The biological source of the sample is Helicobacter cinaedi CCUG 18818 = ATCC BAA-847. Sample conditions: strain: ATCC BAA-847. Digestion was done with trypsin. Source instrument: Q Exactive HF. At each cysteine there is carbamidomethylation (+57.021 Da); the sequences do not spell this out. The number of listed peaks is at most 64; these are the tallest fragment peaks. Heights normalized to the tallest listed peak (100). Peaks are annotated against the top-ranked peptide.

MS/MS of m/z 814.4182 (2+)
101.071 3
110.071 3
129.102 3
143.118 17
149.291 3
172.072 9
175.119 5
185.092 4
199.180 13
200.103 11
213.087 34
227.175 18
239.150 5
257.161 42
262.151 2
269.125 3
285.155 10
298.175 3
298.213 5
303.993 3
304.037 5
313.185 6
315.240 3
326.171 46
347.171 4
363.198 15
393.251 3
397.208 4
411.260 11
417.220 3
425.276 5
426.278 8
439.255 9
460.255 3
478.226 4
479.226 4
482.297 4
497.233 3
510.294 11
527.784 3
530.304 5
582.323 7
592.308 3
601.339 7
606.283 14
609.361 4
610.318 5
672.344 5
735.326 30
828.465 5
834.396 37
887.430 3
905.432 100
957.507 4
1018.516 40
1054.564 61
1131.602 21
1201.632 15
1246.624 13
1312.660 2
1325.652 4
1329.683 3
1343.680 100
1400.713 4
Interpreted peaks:
175.119  y1
262.151  y2
363.198  y3
478.226  y4
606.283  y5
735.326  y6
834.396  y7
905.432  y8
1018.516  y9
1131.602  y10
1246.624  y11
1343.680  y12
672.344  y12^2+
172.072  b3
285.155  b4
497.233  b6
610.318  b7
479.226  b6-H2O
592.308  b7-H2O
257.161  a4
582.323  a7
185.092  int(PD-CO)
213.087  int(PD)
326.171  int(IPD)
439.255  int(IPDL)
510.294  int(PDLIA)
609.361  int(PDLIAV)
101.071  immonium Q
Candidate sequences:
* GGGIPDLIAVEQDTSR, firm
Molecular formula: C68H114N20O26; Calculated monoisotopic mass: 1626.8213 Da; Precursor mass error: +0.3 ppm; Explained intensity: 69%; Protein: Ketol-acid reductoisomerase (NADP(+)) (ilvC, A0AAI8MPY0); Location: 145-160; Organism: Helicobacter cinaedi
Likely interfering peptide: ILAQFPENLALNQR, charge 2, m/z 813.95; its peaks: b2 227.175, b3 298.213, y3 417.220, y4 530.304, y5 601.339, y7 828.465, y8 957.507, y9 1054.564, y10 1201.632, y11 1329.683